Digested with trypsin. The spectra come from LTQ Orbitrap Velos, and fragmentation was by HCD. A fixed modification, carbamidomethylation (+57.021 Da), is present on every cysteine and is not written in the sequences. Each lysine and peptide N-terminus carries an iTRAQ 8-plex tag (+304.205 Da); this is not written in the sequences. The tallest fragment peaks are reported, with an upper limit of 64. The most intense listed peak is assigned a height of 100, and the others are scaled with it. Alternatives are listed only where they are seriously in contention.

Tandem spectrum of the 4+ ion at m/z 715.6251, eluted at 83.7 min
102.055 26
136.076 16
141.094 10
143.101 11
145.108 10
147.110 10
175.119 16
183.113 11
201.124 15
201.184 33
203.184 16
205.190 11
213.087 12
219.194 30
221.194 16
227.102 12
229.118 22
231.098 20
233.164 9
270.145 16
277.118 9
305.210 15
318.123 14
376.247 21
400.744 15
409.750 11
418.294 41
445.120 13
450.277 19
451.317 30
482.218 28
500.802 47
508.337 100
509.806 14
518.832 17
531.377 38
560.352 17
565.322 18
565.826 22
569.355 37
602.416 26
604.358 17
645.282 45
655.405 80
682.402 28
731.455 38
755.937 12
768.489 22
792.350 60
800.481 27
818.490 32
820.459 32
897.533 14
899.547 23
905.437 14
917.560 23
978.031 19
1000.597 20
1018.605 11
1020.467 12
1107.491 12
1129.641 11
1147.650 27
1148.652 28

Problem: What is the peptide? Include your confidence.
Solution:
1. ALDKTPEFELSDIFYFCR (confidence 0.99)

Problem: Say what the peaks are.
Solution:
ion	m/z
y1	175.119
y3	482.218
y4	645.282
y5	792.350
y6	905.437
y7	1020.467
y8	1107.491
b1	376.247
b3	604.358
b4++	518.832
b5++	569.355
b7++	682.402
b8++	755.937
b9++	820.459
b12++	978.031
y2-NH3	318.123
b5-H2O++	560.352
immonium E	102.055
immonium Y	136.076
intact tag	305.210
Probable second peptide in the scan: LLAESVTEVEIFGK/3 at m/z 715.08, with y1 451.317, y2 508.337, b2 531.377, b3 602.416, y3 655.405, b4 731.455, y4 768.489, b5 818.490, y5 897.533, b6 917.560, b7 1018.605, b8 1147.650